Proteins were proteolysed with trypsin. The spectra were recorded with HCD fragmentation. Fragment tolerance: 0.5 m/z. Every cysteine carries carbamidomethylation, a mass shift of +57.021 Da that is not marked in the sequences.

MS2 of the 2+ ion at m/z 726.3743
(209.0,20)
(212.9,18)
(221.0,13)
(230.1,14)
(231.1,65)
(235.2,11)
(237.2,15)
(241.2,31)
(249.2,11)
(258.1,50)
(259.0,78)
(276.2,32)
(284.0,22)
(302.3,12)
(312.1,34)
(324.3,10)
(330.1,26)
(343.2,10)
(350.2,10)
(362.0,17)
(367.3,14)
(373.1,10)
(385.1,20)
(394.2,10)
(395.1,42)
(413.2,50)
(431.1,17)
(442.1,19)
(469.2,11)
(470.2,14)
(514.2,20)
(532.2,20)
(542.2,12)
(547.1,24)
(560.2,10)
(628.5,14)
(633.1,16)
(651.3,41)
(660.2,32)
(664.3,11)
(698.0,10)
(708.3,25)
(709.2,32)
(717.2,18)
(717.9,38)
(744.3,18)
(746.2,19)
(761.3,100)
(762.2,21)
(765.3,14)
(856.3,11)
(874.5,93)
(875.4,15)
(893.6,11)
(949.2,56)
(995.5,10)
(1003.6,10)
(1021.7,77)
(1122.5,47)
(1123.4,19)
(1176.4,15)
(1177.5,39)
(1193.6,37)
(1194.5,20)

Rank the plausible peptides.
  EEATFLTIRDEK (confidence 0.99)

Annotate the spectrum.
{"y2": 276.2, "y5": 660.2, "y6": 761.3, "y7": 874.5, "y9": 1122.5, "y10": 1193.6, "b2": 259.0, "b3": 330.1, "b4": 431.1, "b10": 1176.4, "y2-H2O": 258.1, "y3-H2O": 373.1, "y6-NH3": 744.3, "b3-H2O": 312.1, "b4-H2O": 413.2, "b5-H2O": 560.2, "a2": 231.1, "prec-H2O(2+)": 717.2, "y6 M+1": 762.2, "y7 M+1": 875.4, "y9 M+1": 1123.4, "y10 M+1": 1194.5}

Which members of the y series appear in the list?
y2, y5, y6, y7, y9 and y10.

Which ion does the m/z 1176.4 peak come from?
m/z 1176.4 = b10; the first 10 residues (EEATFLTIRD), charge 1+.

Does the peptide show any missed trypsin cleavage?
The sequence shows 1: after R9.